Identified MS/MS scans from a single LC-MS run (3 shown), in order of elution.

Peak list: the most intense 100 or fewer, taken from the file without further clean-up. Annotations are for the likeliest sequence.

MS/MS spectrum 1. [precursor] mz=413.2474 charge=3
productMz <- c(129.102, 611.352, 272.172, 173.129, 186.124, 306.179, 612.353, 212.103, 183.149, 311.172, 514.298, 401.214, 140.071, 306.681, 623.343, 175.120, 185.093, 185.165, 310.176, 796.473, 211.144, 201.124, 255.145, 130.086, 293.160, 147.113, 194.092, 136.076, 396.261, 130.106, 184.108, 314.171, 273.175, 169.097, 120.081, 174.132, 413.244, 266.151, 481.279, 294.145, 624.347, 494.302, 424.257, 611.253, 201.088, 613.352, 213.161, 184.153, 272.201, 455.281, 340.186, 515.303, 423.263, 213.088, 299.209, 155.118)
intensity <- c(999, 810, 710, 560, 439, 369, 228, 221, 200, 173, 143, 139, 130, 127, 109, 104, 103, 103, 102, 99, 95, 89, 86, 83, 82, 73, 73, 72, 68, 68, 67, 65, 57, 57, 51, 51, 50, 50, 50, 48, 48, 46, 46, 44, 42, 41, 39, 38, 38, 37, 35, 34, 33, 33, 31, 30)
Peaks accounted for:
  173.129 int. TV-CO
  174.132 int. TV-CO 13C
  175.120 y1
  183.149 int. PI-CO
  184.153 int. PI-CO 13C
  185.165 int. VI-CO
  186.124 int. GK
  201.124 int. TV
  211.144 int. PI
  212.103 b2-H2O
  213.088 b2-NH3
  213.161 int. VI
  255.145 y2-NH3
  272.172 y2
  273.175 y2 13C
  299.209 int. IGK
  306.179 y5++
  306.681 y5++ 13C
  311.172 b3-H2O
  340.186 int. PIE
  396.261 int. IGKP
  401.214 y3
  413.244 prec+++
  424.257 b4-H2O
  455.281 y8++
  481.279 b5-H2O
  514.298 y4
  515.303 y4 13C
  611.352 y5
  612.353 y5 13C
  613.352 y5 13C2
  796.473 y7
Candidate sequences:
#1 QTVIGKPIEPR (prob. 99%)
Explained intensity: 68%

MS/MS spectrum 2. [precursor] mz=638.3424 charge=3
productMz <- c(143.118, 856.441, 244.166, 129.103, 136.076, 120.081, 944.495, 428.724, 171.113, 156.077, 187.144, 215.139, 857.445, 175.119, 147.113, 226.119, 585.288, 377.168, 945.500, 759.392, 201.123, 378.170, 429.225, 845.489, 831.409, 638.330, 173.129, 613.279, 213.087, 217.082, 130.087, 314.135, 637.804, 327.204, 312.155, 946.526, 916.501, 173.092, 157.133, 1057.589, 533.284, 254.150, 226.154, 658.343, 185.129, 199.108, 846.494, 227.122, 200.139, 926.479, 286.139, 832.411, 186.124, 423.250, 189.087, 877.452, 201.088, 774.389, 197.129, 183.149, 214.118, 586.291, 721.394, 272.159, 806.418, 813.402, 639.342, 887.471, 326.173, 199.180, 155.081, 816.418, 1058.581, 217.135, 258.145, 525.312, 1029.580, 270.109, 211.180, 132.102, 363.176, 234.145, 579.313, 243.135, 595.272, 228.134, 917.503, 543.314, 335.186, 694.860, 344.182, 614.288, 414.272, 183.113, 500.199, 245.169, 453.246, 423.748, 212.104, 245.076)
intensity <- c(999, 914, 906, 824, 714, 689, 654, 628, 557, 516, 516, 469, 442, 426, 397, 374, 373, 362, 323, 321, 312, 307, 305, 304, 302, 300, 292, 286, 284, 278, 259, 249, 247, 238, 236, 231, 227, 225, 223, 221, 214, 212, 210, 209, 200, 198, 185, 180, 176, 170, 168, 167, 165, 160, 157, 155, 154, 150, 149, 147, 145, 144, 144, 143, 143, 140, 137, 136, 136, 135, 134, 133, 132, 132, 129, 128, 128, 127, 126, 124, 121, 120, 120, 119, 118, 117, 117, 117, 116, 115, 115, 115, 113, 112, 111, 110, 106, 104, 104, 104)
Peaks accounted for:
  129.103 y1-H2O
  130.087 y1-NH3
  143.118 a2
  147.113 y1
  171.113 b2
  212.104 int. PGG
  226.119 int. AGP
  226.154 y2-H2O
  228.134 int. VAG
  244.166 y2
  245.169 y2 13C
  258.145 int. GSL
  272.159 y5++
  314.135 int. PTD
  344.182 b8++
  363.176 int. AGPH
  414.272 y4
  428.724 y8++
  429.225 y8++ 13C
  500.199 int. PTDEG
  533.284 b6
  543.314 y5
  613.279 int. PTDEGL
  614.288 int. PTDEGL 13C
  658.343 y6
  759.392 y7
  813.402 b10-H2O
  831.409 b10
  832.411 b10 13C
  856.441 y8
  857.445 y8 13C
  916.501 a11
  917.503 a11 13C
  926.479 b11-H2O
  944.495 b11
  945.500 b11 13C
  1029.580 a12
  1057.589 b12
Candidate sequences:
#1 AVAGPHPGGSLLPTDEGLPK (prob. 99%)
Explained intensity: 47%

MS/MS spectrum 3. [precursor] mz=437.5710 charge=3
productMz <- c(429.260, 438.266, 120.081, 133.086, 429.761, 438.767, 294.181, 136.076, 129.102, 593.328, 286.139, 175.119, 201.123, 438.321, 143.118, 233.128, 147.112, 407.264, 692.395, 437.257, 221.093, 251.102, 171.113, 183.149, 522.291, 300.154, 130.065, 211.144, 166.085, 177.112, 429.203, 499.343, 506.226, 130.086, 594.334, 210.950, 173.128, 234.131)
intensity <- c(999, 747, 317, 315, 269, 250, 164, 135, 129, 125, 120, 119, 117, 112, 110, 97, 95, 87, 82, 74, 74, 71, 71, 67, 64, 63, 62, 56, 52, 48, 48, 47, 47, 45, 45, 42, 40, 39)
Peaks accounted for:
  120.081 F immonium
  129.102 y1-H2O
  130.086 y1-NH3
  136.076 Y immonium
  143.118 a2
  147.112 y1
  171.113 b2
  286.139 b3
  294.181 y2
  300.154 int. ADL
  407.264 y3
  506.226 b5
  522.291 y4
  593.328 y5
  594.334 y5 13C
  692.395 y6
Candidate sequences:
#1 VADYGIVADLFK (prob. 99%)
Explained intensity: 31%

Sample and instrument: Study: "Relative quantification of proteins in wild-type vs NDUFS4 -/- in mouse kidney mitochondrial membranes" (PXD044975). The analysed material came from Mus musculus. Recorded for this sample: material: kidney mitochondrial membranes; genotype: wild type; health: healthy; time: age 4-5 weeks. Proteins were subjected to digestion with trypsin. The instrument was Q Exactive HF, and the fragmentation method was HCD.